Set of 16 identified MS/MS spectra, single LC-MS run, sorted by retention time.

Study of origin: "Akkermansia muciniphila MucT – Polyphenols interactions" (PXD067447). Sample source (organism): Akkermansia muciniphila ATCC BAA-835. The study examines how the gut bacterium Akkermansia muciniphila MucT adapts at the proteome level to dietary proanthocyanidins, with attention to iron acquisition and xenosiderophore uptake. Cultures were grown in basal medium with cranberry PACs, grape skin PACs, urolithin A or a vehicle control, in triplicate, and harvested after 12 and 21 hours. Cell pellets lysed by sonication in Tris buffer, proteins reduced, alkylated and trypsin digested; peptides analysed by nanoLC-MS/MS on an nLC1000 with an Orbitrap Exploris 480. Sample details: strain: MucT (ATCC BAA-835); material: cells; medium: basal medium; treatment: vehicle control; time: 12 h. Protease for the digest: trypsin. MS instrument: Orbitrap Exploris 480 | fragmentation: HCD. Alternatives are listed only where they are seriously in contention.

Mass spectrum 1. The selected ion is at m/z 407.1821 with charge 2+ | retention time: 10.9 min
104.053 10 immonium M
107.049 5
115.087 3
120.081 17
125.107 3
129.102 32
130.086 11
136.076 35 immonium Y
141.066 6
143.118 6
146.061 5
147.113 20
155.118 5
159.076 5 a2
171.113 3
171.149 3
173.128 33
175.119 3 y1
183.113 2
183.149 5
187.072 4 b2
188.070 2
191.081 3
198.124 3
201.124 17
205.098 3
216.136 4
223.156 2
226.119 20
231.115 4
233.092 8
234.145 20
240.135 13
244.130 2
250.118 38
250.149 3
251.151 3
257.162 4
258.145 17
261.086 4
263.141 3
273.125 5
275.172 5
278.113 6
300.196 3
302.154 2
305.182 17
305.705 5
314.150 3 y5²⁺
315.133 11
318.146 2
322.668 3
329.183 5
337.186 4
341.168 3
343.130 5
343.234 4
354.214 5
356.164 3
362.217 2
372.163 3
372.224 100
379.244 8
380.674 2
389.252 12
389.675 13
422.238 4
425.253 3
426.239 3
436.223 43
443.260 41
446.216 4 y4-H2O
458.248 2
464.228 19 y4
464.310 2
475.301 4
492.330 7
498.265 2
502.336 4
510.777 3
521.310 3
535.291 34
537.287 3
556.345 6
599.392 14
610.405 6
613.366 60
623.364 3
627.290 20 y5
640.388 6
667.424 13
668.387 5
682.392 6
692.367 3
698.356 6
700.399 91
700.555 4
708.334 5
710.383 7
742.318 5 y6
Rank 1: ADYGTMR, probable
Likely interfering peptide: LSGIAPQK/2 at m/z 407.24, with 147.113: y1 | 201.124: b2 | 258.145: b3 | 275.172: y2 | 372.224: y3 | 443.260: y4 | 556.345: y5 | 613.366: y6 | 700.399: y7

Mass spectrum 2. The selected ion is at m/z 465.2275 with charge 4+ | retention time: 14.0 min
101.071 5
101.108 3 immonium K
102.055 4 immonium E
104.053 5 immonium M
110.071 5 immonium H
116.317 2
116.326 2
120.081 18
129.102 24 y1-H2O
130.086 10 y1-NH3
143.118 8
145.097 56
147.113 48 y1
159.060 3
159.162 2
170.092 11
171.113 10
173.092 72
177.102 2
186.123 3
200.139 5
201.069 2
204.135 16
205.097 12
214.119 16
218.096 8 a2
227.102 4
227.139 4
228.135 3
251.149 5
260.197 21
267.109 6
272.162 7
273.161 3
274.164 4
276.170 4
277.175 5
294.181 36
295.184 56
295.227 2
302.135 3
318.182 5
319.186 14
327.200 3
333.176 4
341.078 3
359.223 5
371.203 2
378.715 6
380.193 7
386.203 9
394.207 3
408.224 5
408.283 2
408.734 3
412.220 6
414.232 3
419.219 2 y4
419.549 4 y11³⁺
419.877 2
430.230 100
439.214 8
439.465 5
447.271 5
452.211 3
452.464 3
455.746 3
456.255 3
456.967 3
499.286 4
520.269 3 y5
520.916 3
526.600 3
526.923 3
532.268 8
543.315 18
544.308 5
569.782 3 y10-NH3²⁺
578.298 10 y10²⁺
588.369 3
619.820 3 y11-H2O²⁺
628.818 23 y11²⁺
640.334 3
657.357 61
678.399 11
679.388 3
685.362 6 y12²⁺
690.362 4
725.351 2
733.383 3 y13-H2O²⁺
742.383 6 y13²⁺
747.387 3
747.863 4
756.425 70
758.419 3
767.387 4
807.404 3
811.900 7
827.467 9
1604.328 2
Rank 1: NMENLTNDRLHTNGTK, probable

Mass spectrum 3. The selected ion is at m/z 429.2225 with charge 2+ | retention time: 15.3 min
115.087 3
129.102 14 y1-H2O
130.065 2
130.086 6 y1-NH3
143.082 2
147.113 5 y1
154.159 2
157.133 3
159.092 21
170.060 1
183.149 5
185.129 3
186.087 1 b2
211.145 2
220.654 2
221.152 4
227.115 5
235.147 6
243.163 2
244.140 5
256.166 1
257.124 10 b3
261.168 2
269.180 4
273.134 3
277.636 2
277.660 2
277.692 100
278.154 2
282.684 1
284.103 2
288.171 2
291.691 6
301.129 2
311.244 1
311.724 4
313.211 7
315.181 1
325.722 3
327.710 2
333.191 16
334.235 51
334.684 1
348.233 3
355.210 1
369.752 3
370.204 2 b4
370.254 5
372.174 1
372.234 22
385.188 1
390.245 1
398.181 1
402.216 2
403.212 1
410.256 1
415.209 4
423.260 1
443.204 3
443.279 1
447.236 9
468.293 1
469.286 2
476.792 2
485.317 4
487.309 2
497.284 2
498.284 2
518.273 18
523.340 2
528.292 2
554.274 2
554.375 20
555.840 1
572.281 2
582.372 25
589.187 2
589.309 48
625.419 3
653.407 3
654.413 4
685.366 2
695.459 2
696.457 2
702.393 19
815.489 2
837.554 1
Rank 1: NAALPEDK, probable
Likely interfering peptide: SRKPIIAANWK/3 at m/z 428.59, with 244.140: b2 | 333.191: y2 | 372.234: b3 | 447.236: y3 | 469.286: b4 | 518.273: y4 | 582.372: b5 | 589.309: y5 | 695.459: b6 | 702.393: y6

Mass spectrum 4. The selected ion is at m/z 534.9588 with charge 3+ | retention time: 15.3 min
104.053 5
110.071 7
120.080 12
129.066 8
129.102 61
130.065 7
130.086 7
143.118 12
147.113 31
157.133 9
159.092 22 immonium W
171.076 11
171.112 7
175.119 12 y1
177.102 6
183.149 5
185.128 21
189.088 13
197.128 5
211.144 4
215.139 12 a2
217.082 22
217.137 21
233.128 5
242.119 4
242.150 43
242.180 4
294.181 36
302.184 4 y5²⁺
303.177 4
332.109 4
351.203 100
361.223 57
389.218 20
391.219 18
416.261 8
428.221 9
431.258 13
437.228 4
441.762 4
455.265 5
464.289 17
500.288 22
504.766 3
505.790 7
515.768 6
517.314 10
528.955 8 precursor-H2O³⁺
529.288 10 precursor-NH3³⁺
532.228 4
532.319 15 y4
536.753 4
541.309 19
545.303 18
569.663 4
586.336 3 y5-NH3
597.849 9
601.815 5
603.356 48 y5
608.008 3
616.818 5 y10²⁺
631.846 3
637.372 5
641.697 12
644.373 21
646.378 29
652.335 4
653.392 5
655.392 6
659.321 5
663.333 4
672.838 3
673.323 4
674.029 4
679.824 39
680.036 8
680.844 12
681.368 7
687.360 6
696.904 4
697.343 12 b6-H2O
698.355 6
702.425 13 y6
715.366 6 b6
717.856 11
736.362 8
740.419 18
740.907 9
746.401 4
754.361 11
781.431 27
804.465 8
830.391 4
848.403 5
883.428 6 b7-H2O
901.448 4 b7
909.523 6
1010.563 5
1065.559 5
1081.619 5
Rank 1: EIKTQDWVATQKR, probable
Likely interfering peptide: TDTDVKSTPLATKHVELGAR/4 at m/z 535.54, with 217.082: b2 | 303.177: y3 | 416.261: y4 | 532.228: b5 | 545.303: y5 | 644.373: y6 | 781.431: y7 | 848.403: b8 | 909.523: y8

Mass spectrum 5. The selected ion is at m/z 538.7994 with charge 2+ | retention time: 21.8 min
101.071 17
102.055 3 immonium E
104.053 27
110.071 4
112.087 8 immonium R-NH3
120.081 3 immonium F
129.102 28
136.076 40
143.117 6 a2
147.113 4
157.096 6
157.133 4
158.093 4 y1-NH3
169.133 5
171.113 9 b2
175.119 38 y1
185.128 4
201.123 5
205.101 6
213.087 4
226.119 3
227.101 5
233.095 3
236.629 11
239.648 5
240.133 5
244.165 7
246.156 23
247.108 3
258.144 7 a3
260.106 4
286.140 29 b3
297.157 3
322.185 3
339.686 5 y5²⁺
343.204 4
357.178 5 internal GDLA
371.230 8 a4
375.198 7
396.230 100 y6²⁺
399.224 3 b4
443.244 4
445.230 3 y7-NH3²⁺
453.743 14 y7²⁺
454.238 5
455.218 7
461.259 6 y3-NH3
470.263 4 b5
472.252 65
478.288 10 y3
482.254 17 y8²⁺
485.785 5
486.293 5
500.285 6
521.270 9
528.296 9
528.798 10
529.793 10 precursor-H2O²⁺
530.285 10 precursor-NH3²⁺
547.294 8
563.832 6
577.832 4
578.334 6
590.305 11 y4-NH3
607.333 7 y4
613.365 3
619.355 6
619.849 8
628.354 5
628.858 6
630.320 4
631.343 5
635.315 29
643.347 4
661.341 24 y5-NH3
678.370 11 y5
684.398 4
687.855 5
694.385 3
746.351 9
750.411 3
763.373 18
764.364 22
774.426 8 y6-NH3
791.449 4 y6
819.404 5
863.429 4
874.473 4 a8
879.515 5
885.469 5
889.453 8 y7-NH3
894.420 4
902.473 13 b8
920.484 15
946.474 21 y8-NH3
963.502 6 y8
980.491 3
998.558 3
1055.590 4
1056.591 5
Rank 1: LGDLAEFRR, secure
Likely interfering peptide: NKKELAGSGIGVTMQYPEAR/4 at m/z 538.03, with 246.156: y2 | 375.198: y3 | 472.252: y4 | 500.285: b4 | 613.365: b5 | 635.315: y5 | 763.373: y6 | 894.420: y7 | 998.558: b10 | 1055.590: b11

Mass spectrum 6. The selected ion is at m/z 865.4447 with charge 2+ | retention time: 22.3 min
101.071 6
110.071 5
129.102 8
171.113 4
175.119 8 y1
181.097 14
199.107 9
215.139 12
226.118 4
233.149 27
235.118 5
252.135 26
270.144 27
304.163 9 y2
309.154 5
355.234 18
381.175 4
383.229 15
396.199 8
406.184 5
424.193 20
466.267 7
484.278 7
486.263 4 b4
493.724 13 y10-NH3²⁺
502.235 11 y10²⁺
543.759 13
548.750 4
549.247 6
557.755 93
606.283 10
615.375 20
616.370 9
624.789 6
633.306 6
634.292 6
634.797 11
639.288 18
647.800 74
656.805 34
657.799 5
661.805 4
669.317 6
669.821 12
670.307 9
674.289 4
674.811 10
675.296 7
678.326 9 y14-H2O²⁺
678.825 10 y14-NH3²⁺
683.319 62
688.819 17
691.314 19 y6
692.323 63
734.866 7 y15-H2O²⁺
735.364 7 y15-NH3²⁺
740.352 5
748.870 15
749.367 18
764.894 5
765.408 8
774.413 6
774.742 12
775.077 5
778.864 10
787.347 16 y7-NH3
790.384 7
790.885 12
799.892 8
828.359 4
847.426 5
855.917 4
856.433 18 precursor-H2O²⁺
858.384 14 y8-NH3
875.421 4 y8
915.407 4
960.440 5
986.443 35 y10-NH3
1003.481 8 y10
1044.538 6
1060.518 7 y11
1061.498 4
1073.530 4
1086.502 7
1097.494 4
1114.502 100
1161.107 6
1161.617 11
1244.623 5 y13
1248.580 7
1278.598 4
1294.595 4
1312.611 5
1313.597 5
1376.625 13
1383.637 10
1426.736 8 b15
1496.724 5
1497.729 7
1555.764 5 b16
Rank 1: SRLEALGGAALGNSEER, probable

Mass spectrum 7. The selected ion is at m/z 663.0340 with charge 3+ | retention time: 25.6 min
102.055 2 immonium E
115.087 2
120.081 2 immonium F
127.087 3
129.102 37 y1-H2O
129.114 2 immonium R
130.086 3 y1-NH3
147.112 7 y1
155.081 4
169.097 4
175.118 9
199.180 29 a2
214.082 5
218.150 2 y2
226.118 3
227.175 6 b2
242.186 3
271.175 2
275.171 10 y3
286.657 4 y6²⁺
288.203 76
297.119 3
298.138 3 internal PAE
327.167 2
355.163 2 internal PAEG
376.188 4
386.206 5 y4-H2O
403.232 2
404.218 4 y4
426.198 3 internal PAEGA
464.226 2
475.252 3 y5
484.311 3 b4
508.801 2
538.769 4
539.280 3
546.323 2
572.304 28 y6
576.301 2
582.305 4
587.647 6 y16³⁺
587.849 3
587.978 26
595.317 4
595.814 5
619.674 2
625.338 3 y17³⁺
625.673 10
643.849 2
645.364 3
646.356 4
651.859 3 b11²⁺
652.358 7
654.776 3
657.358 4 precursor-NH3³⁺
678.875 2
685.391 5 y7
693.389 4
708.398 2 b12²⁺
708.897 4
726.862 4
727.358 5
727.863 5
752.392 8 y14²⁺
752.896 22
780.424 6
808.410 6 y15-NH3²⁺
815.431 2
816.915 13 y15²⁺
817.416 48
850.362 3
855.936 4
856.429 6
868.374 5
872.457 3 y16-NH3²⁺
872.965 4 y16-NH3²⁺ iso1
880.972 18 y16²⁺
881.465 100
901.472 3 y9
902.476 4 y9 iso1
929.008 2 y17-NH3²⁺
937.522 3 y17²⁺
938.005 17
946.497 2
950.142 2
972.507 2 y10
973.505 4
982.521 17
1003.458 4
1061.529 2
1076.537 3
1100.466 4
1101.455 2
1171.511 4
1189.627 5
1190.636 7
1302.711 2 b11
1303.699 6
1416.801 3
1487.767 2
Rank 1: LLKEFRVEASELPAEGAK, secure

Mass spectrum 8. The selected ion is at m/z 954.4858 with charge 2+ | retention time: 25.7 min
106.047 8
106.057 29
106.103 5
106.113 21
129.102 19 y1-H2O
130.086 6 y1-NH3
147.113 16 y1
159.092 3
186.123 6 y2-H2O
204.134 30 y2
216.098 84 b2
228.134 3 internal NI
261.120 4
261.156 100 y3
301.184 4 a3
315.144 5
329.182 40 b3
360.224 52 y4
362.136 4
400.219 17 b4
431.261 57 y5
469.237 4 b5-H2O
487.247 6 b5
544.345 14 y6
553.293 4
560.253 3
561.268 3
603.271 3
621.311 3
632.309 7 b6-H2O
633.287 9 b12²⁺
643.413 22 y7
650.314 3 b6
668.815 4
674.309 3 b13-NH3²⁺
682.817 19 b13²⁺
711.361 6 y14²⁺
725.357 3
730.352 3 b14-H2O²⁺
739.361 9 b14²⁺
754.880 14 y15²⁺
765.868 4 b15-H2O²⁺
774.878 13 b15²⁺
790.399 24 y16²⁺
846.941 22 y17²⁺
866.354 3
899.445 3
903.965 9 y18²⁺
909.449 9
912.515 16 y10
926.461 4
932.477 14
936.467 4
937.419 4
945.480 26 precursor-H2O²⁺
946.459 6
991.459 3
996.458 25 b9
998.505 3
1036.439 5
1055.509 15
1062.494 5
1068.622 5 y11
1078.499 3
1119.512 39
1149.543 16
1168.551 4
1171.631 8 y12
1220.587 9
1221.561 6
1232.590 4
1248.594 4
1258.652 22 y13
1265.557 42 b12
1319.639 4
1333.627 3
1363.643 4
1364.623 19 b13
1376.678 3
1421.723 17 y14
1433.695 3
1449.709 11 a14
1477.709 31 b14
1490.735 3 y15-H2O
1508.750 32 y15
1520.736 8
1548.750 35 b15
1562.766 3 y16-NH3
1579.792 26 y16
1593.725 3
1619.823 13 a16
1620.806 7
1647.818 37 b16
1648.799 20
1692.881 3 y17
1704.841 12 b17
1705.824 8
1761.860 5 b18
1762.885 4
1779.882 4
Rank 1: TNIASYSCRPGDVIAVGGK, secure

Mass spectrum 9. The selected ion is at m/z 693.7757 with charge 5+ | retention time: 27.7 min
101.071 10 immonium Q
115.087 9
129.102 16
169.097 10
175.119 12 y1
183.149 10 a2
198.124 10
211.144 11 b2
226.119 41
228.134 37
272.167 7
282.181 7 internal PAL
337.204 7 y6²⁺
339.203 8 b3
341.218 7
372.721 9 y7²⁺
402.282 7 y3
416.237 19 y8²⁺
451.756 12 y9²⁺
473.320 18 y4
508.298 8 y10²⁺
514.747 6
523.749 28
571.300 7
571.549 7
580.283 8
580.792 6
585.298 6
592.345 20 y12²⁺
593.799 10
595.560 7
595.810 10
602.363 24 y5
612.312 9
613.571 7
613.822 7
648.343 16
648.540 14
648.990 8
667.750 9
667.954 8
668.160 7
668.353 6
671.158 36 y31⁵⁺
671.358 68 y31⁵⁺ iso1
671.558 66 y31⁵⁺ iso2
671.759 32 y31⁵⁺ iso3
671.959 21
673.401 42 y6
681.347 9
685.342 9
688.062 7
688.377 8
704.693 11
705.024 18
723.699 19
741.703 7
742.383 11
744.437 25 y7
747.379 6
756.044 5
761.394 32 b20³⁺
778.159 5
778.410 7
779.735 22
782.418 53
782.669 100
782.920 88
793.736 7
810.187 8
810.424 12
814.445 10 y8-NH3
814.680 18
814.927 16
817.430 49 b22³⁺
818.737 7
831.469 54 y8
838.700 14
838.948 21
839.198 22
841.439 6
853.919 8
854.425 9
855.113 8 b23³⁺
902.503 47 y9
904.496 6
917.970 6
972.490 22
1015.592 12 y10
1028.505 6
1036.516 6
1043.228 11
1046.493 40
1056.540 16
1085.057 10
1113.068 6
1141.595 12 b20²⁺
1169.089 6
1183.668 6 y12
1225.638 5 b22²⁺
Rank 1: IPQPVIRTDAEAPHRPSTWEPALASAAEAVKR, probable

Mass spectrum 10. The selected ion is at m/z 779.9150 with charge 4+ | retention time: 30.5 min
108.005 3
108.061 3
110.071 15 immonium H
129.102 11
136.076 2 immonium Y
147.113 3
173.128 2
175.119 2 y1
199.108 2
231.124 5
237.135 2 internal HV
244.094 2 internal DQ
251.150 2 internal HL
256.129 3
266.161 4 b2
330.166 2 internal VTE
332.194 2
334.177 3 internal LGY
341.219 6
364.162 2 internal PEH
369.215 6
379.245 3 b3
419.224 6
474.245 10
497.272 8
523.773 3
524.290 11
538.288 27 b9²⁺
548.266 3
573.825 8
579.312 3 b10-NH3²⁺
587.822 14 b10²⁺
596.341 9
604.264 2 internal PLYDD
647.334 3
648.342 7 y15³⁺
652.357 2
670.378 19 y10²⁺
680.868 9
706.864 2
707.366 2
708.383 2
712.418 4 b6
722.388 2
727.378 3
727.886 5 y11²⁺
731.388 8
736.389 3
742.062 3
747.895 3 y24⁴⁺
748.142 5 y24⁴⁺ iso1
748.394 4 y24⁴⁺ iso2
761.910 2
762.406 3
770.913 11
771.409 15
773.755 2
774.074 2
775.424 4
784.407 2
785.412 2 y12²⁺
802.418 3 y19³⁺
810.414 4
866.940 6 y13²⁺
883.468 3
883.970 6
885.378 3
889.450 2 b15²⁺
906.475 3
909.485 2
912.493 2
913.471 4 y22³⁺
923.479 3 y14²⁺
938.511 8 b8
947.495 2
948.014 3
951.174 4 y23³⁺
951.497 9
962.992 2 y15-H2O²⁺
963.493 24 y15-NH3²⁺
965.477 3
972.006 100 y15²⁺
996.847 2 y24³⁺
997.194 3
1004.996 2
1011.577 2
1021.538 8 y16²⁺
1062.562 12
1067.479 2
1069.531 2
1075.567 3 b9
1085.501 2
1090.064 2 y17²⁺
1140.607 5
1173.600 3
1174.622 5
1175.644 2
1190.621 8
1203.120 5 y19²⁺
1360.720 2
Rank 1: KHLGYLPEHVPLYDDQRVTEYLKFR, secure

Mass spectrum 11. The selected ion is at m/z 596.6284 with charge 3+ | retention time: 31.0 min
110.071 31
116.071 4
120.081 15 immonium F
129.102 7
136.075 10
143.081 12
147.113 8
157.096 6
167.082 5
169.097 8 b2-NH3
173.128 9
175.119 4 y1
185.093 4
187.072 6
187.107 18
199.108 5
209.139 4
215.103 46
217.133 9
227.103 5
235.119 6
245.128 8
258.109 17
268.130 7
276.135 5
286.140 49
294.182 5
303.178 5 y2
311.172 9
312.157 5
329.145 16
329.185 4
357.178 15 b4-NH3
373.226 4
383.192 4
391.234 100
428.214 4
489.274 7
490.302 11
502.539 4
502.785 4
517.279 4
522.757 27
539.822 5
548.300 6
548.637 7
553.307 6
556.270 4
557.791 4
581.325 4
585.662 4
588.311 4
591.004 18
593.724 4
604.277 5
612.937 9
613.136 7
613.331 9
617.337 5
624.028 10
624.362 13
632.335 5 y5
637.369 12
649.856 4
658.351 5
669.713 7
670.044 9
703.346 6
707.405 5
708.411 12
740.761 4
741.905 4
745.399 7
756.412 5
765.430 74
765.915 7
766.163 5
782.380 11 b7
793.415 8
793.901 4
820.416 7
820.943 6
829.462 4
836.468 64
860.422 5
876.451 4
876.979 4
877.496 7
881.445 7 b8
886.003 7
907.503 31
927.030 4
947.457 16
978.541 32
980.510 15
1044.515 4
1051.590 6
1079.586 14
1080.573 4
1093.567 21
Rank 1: KGSTFFNVSGMTLDQR, probable
Likely interfering peptide: VDAAAGAFVPFK/2 at m/z 596.82, with 147.113: y1 | 215.103: b2 | 286.140: b3 | 294.182: y2 | 391.234: y3 | 428.214: b5 | 490.302: y4 | 556.270: b7 | 637.369: y5 | 708.411: y6 | 765.430: y7 | 836.468: y8 | 907.503: y9 | 978.541: y10 | 1093.567: y11

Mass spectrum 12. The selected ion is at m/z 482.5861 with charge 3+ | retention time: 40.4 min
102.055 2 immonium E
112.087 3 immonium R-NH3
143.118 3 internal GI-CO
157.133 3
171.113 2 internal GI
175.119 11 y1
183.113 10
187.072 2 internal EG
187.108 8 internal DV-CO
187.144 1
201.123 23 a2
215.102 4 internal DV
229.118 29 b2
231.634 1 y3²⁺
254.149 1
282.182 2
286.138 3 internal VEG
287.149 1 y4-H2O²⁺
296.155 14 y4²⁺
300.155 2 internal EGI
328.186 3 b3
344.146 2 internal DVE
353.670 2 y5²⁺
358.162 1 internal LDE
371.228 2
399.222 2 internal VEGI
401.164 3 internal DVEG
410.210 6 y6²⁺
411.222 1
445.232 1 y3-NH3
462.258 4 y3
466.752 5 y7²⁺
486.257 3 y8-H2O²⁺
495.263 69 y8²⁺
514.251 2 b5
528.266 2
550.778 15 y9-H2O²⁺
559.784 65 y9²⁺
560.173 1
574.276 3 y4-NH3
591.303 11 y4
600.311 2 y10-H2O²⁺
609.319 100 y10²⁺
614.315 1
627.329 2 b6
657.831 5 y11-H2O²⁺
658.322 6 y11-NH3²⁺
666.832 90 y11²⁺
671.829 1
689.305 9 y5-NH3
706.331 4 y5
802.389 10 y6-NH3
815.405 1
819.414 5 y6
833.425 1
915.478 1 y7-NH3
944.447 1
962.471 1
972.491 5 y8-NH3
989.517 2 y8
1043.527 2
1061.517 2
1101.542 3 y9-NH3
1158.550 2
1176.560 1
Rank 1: LDVEGILDEMRR, secure

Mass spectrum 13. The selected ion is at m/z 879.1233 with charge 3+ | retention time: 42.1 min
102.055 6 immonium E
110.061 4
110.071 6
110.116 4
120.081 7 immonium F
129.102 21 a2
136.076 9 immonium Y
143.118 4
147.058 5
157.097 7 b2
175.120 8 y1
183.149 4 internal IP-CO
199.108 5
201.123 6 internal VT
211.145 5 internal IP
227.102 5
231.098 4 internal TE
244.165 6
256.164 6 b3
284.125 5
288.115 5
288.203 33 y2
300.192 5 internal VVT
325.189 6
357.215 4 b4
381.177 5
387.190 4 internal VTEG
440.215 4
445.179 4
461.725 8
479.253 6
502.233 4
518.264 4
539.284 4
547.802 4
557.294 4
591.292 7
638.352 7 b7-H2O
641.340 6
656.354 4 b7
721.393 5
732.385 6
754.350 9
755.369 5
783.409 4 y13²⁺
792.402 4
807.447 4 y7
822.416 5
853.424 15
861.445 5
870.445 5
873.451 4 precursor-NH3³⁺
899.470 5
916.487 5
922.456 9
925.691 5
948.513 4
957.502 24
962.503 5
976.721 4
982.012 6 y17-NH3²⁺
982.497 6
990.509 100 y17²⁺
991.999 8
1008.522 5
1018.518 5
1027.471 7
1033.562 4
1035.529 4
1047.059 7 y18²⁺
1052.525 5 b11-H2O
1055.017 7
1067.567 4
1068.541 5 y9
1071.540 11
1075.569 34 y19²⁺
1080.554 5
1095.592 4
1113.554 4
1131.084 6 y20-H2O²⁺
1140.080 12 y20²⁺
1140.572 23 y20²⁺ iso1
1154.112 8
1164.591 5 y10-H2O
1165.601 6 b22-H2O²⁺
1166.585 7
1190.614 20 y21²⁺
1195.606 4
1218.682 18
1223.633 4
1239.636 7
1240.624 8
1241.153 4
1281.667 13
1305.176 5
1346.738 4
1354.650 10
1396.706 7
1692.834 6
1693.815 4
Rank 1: GVVTEGIPMVSRLNNFNGLYADLR, probable

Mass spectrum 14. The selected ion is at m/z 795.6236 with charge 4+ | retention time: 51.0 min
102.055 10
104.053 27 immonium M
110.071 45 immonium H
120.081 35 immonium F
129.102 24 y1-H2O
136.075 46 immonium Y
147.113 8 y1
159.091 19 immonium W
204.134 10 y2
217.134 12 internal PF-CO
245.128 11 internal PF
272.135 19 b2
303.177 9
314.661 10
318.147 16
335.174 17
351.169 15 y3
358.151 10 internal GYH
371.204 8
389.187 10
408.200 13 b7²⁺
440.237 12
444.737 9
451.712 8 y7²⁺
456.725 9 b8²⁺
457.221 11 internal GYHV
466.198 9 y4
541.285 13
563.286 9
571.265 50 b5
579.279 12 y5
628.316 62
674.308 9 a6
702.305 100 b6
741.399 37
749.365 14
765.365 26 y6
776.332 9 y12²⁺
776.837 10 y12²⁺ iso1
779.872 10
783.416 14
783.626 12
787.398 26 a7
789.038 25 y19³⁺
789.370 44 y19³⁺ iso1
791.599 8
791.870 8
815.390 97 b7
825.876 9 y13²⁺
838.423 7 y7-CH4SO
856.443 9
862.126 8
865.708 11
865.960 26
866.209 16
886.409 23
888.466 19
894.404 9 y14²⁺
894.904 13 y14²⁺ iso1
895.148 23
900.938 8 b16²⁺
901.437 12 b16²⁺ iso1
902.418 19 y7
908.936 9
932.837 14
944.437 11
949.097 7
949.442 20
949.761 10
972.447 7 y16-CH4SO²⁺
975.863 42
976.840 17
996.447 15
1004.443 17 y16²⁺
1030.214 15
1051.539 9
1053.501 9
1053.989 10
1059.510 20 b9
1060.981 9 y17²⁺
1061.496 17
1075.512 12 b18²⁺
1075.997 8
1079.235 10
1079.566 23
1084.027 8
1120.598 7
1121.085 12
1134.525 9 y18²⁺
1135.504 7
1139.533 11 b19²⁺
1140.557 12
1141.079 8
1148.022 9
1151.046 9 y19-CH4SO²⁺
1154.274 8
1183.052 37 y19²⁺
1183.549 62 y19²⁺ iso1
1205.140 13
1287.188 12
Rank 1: RDPMAMLPFIGYHVGDYWQHWLDM[+15.9949]GK, secure
Likely interfering peptide: GLM[+15.9949]AKPSGEIIERPITANFREGLSVLEYFISTHGAR/5 at m/z 796.02, with 303.177: y3 | 318.147: b3 | 389.187: b4 | 440.237: y4 | 541.285: y5 | 628.316: y6 | 741.399: y7 | 888.466: y8 | 1051.539: y9

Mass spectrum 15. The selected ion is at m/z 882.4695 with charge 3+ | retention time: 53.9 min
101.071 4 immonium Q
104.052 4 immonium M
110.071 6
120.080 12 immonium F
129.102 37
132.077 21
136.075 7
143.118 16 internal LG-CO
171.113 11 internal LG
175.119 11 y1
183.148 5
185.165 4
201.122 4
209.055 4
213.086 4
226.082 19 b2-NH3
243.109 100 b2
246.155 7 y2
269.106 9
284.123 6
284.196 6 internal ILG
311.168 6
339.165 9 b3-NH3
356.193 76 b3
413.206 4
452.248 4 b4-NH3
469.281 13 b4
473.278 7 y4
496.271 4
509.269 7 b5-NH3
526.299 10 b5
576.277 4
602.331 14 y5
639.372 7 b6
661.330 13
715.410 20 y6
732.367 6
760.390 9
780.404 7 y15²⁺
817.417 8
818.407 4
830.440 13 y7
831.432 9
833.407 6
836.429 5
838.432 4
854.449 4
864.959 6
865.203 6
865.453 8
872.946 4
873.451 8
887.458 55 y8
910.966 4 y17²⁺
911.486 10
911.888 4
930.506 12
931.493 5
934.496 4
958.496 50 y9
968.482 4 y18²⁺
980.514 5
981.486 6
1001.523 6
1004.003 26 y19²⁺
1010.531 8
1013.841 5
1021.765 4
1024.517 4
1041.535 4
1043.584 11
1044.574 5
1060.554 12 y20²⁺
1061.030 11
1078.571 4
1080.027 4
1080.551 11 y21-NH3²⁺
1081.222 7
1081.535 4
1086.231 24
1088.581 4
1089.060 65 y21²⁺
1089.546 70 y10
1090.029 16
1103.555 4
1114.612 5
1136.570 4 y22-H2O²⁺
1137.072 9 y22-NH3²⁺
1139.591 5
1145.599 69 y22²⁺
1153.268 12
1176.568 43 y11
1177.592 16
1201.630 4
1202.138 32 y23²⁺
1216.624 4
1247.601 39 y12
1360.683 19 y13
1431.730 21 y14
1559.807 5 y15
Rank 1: NQILGIADNFKALASMAGDIEQVAR, probable

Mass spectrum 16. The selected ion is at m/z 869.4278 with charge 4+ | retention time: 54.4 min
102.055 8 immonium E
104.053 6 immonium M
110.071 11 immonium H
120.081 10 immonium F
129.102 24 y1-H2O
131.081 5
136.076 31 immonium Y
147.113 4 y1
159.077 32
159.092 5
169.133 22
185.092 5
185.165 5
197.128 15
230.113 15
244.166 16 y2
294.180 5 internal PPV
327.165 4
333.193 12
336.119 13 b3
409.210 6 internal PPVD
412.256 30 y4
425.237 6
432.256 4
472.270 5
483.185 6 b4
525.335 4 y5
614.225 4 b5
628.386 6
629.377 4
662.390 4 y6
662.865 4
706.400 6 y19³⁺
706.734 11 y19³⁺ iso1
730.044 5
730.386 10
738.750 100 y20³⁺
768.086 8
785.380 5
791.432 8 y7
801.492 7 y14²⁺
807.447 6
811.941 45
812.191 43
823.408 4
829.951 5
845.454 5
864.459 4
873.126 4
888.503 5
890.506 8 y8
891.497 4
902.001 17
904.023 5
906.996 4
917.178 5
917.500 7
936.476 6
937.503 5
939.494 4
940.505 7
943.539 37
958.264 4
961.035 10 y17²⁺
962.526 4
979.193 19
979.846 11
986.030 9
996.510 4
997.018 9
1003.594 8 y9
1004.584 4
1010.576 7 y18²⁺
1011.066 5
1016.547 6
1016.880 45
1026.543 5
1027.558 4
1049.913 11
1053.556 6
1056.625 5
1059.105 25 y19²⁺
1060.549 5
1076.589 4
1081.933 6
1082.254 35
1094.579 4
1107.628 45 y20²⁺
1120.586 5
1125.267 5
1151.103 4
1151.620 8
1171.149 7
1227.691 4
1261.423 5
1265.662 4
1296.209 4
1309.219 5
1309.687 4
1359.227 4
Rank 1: DGYFMNSMEGEPPVDCTPLLFKIVEHIPAPK, secure